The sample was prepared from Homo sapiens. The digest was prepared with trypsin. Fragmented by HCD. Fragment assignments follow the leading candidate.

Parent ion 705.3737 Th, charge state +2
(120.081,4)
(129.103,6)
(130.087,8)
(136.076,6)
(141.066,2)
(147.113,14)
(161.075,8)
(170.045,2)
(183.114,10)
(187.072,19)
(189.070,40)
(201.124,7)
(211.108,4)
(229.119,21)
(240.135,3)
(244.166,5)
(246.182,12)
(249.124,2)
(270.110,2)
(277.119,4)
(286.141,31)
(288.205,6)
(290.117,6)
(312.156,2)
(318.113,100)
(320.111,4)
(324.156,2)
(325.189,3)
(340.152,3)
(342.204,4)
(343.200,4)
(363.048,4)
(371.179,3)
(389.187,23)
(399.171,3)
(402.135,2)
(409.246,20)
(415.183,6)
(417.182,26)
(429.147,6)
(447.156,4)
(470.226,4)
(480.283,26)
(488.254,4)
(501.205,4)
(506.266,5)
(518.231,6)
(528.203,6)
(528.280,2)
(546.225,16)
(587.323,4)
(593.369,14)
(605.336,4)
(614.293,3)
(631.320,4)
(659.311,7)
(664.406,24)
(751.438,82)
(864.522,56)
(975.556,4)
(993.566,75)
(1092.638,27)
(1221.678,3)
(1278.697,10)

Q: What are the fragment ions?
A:
- y1 +K, 147.113
- y2 +V, 246.182
- y3 +Y, 409.246
- y4 +A, 480.283
- y5 +L, 593.369
- y6 +A, 664.406
- y7 +S, 751.438
- y8 +I, 864.522
- y9 +E, 993.566
- y10 +V, 1092.638
- y11 +E, 1221.678
- y12 +G, 1278.697
- b2 +MG, 189.070
- b3 +E, 318.113
- b4 +V, 417.182
- b5 +E, 546.225
- b6 +I, 659.311
- y1-H2O, 129.103
- y1-NH3, 130.087
- y9-H2O, 975.556
- b4-H2O, 399.171
- a2, 161.075
- a3, 290.117
- a4, 389.187
- a5, 518.231
- internal IS-H2O, 183.114
- internal GE, 187.072
- internal IS, 201.124
- internal EV-H2O, 211.108
- internal EV, 229.119
- internal GEV, 286.141
- internal VEI, 342.204
- internal SALA, 343.200
- internal GEVE, 415.183
- imm. Y, 136.076

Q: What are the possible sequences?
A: MGEVEISALAYVK
Posterior probability: 0.99

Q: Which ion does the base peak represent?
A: The m/z 318.113 peak is b3, meaning the first 3 residues (MGE), charge 1+.

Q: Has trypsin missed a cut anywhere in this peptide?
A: Missed cleavages: none.

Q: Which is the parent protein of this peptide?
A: ER membrane protein complex subunit 9 (EMC9, Q9Y3B6), residues 1 to 13.